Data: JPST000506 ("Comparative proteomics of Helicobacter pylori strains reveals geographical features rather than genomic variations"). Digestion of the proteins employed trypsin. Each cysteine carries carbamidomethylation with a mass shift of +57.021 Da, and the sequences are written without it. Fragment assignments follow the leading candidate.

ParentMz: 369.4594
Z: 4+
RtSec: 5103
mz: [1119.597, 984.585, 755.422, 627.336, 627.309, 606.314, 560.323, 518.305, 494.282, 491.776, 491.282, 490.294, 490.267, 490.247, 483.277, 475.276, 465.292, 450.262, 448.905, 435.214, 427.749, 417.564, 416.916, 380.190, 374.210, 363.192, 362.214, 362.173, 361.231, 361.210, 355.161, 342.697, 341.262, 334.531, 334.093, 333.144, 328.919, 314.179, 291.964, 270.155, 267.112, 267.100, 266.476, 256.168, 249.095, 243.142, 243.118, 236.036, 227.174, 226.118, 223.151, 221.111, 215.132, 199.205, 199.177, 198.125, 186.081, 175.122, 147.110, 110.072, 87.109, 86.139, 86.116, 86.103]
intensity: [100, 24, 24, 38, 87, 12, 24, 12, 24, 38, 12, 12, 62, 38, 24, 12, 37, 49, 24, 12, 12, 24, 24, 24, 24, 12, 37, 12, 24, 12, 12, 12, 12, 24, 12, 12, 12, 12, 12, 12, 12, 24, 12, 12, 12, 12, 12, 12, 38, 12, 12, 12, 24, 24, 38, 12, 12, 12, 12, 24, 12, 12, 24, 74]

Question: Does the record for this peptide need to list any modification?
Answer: No.

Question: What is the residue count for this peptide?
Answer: A total of 12 residues.

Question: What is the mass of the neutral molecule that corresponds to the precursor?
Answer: 1473.808 Da = 4 × (m/z − 1.00728).

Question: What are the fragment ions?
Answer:
175.122 → y1 +R
361.210 → y3 +SV
490.267 → y4 +E
627.309 → y5 +H
755.422 → y6 +K
491.776 → y8²⁺ +IN
1119.597 → y9 +H
560.323 → y9²⁺
227.174 → b2 +II
483.277 → y8-NH3²⁺
475.276 → b4-H2O
199.177 → a2
380.190 → internal-IEH
110.072 → immonium H

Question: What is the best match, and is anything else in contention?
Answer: IIEHINKHESVR
P(correct): 0.99

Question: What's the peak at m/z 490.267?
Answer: The peak at m/z 490.267 is y4: the last 4 residues (ESVR), charge 1+.